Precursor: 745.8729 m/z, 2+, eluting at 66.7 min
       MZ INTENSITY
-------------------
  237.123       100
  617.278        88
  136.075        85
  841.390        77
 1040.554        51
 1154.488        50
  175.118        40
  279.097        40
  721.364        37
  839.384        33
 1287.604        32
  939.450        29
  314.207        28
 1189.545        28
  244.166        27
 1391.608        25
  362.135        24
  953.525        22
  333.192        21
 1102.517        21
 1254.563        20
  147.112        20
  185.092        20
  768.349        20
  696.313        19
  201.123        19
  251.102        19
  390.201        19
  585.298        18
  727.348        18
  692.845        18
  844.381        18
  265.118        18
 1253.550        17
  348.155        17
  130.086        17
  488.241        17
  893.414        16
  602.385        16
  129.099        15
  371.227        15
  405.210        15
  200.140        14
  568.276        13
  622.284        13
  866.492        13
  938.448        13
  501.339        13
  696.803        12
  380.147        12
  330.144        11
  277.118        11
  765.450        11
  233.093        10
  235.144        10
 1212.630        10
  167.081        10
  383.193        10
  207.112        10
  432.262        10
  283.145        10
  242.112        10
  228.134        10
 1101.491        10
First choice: YDTASSTYTLQIK - confident, 99%
Chemical formula: C66H103N15O24 | Mass error: +0.8 ppm | Intensity explained: 25% | Backbone bonds with an ion: 9 of 12 | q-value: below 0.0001 | Source protein: Ig-like domain-containing protein (g.35559, A0A1B6GQY3) | Location: 86-98 | Order not fixed by the main ion series: Y1-D2, L10-I12
Fragment assignments: Imm-Y = 136.075 | y9 = 1040.554 | b2 = 279.097 | b3-H2O = 362.135 | y8 = 953.525 | y1 = 147.112 | a2 = 251.102 | y1-NH3 = 130.086 | y5 = 602.385 | y3-NH3 = 371.227 | y7 = 866.492 | y4 = 501.339 | b3 = 380.147 | y6 = 765.450 | y11 = 1212.630

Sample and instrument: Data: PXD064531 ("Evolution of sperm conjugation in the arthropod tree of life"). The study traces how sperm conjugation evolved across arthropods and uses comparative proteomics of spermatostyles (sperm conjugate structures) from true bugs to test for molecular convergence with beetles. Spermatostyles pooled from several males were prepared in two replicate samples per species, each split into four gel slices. Protease used: trypsin. Acquisition was done on Orbitrap Fusion Lumos.